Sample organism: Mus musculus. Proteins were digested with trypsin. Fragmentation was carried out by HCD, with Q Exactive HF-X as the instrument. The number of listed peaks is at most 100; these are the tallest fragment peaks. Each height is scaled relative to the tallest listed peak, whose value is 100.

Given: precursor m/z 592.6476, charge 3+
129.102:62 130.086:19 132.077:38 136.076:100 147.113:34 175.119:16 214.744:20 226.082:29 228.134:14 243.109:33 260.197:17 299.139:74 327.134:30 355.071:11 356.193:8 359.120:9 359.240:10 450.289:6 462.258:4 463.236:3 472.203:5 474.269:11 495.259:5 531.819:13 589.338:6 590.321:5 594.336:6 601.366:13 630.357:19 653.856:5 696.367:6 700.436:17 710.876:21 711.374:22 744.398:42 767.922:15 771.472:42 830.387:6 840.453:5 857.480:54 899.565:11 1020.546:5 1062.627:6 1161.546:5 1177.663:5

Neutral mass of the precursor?
That works out to 1774.921 Da: (m/z − 1.00728) × 3.

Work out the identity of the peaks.
129.102	y1-H2O
130.086	y1-NH3
136.076	Y immonium
147.113	y1
226.082	b2-NH3
228.134	internal-LN
243.109	b2
260.197	y2
356.193	b3
359.120	internal-NED
450.289	y8^2
472.203	internal-LNED
531.819	y9^2
589.338	y10^2
601.366	y5
653.856	y11^2
700.436	y6
710.876	y12^2
711.374	y12^2+i
771.472	y7
899.565	y8
1062.627	y9
1177.663	y10

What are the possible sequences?
- NQLNEDYKAVNNLLK - 0.99

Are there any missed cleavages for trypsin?
1, C-terminal to K8.

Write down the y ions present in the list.
y1, y2, y5, y6, y7, y8, y9, y10, y11 and y12.